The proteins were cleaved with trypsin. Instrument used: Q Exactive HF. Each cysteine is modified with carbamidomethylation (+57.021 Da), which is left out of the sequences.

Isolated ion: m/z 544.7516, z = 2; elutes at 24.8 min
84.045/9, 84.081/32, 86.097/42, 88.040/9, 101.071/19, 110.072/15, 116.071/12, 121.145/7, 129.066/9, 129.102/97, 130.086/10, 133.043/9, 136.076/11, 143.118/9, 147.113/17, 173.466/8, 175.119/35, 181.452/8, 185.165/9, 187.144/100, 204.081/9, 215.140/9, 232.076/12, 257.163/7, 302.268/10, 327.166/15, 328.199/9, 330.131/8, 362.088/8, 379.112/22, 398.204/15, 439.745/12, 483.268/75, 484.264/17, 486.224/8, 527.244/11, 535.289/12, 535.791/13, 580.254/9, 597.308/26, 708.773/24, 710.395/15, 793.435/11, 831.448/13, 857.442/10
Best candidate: CAM[Oxidation]LNPPNR
Reliability: 0.99
Modifications: oxidation on M3; Calculated mass: 1087.4903 Da; Share of listed intensity explained: 30%
Peaks accounted for: immonium L/I 86.10, a1 133.04, y1 175.12, a2 204.08, b2 232.08, b3 379.11, y4 483.27, y5 597.31, y6 710.40, y7-CH4SO 793.44